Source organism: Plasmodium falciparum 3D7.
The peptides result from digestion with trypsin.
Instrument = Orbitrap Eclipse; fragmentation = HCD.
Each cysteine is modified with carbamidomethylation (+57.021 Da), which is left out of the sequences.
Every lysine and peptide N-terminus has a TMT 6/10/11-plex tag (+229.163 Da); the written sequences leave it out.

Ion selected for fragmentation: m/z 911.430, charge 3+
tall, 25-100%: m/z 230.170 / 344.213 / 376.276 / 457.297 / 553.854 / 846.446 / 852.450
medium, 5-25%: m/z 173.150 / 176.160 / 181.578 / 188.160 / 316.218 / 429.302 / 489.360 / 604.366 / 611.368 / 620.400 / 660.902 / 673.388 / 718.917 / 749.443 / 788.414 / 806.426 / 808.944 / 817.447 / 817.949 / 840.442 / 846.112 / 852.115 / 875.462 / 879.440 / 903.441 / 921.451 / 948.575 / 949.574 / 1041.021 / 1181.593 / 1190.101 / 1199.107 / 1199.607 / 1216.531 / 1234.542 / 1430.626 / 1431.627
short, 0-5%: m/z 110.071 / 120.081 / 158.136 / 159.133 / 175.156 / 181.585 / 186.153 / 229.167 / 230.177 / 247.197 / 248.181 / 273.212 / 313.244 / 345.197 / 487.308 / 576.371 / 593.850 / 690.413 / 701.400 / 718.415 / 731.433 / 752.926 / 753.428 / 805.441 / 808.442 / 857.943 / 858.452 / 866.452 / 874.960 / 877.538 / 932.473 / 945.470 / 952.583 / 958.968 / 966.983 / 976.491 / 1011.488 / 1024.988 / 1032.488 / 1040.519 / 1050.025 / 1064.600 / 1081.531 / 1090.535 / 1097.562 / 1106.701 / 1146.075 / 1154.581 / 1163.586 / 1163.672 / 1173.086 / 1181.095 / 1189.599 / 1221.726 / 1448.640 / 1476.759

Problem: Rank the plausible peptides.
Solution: NIFS(ph)DDES(ph)DVDKEMIK
Confidence: 99%

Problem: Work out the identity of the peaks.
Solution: 120.081: imm F; 230.170: intact tag; 316.218: a1; 344.213: b1; 376.276: y1; 429.302: a2; 457.297: b2; 487.308: int KE; 489.360: y2; 553.854: y5^2; 576.371: a3; 604.366: b3; 611.368: y6^2; 620.400: y3; 660.902: y7^2; 673.388: b4-98; 701.400: int VDKE; 718.415: y8^2; 718.917: y8^2 13C; 731.433: y4-18; 749.443: y4; 752.926: y9-98^2; 753.428: y9-98^2 13C; 788.414: b5-98; 817.447: y10-98^2; 817.949: y10-98^2 13C; 874.960: y11-98^2; 903.441: b6-98; 932.473: y12-98^2; 1032.488: b7-98; 1106.701: y5; 1221.726: y6

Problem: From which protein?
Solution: Transcription elongation factor SPT5, putative (PF3D7_0610900, C6KSV4), residues 13 to 28.